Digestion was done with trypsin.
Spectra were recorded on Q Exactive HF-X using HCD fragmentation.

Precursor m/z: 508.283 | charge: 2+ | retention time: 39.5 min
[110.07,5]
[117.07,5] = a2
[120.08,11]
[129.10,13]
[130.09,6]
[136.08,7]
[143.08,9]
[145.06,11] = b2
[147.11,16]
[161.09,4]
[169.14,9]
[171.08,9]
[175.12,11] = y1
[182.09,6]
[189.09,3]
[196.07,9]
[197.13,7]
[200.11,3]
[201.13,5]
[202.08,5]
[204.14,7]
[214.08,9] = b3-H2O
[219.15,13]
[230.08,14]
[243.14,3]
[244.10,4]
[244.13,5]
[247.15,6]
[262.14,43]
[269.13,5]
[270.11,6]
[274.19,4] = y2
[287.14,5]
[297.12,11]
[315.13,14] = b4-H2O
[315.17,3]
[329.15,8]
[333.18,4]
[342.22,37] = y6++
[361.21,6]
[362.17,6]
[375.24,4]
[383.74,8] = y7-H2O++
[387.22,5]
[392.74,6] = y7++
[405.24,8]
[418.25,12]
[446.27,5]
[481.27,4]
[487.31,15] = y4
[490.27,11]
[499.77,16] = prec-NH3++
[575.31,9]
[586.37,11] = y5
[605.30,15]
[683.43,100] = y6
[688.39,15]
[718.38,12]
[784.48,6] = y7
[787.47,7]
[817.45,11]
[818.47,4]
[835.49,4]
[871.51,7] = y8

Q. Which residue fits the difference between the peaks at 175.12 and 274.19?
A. The spacing of 99.07 matches valine (V), whose residue mass is 99.07.

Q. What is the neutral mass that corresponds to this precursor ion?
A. 1014.551 Da = 2 × (m/z − 1.00728).

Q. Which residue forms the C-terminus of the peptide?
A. It is arginine (R).

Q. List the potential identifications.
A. {"GSSTPVNVVR": 0.99}

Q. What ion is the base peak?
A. The signal at m/z 683.43 is annotated y6: the last 6 residues (PVNVVR), charge 1+.

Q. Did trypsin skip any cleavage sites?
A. There are none.